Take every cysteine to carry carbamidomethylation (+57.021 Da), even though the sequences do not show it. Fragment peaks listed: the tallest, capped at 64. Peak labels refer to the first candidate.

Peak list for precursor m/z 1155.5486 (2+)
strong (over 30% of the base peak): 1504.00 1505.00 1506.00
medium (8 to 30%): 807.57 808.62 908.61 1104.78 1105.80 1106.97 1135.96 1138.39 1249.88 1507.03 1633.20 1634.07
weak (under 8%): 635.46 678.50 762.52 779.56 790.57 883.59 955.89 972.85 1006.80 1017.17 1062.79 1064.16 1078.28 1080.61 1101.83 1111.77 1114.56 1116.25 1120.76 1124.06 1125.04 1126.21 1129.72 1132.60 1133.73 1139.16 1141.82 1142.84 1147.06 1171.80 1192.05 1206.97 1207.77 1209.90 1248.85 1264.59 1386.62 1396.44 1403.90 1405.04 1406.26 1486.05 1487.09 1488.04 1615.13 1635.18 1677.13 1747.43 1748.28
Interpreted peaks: 635.46 y7 | 908.61 y9 +CL | 1104.78 y11 +PV | 1248.85 y13 +GS | 1504.00 y16 +PGT | 678.50 b6 | 807.57 b7 +E | 1062.79 b10 +PGT | 1101.83 b11-H2O | 779.56 a7 | 808.62 b7 iso1 | 1105.80 y11 iso1
Candidate: AGCIYLEPGTGSPVCLGGTSASR [fairly confident, 90%]
PTMs: only the fixed ones
Chemical formula: C96H156N28O34S2
Theoretical neutral mass: 2309.0780 Da
Share of listed intensity explained: 28%
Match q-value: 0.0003

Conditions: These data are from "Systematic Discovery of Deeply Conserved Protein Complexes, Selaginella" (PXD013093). The sample originates from Selaginella moellendorffii. Sample conditions: run type: fraction series; material: green tissue; extract: native protein extract, size exclusion chromatography; fraction: SEC fraction 30. Digest: trypsin. Instrument = Orbitrap Fusion Lumos. Expect fragment mass errors of up to 0.5 m/z.